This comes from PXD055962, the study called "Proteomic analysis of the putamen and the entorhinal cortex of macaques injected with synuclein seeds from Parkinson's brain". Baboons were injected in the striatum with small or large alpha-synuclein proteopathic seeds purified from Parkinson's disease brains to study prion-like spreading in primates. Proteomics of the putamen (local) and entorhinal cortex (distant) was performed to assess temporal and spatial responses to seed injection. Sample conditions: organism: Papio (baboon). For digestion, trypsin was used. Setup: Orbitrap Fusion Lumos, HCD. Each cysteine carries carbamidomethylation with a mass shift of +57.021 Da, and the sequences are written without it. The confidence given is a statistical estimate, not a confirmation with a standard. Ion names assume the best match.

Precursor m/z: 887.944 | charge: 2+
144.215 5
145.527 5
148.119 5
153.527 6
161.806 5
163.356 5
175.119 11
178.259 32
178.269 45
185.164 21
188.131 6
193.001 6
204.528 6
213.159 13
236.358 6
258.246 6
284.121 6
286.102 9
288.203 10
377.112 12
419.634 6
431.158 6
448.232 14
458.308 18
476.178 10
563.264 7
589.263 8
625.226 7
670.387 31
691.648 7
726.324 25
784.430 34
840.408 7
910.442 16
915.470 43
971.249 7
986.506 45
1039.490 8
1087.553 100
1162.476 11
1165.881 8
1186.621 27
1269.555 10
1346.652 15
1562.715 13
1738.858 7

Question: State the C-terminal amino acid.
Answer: R, arginine.

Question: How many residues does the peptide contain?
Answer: It has 16 residues.

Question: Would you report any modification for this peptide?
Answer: No.

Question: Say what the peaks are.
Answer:
175.119 y1
185.164 a2
213.159 b2
284.121 int PDA
288.203 y2
377.112 int TDC
458.308 y4
476.178 int VTDC
589.263 b5
670.387 y6
784.430 y7
915.470 y8
986.506 y9
1087.553 y10
1186.621 y11
1346.652 y12
1562.715 y14

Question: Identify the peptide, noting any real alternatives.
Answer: LVTDCVTAMNPDAVLR (confidence 0.99)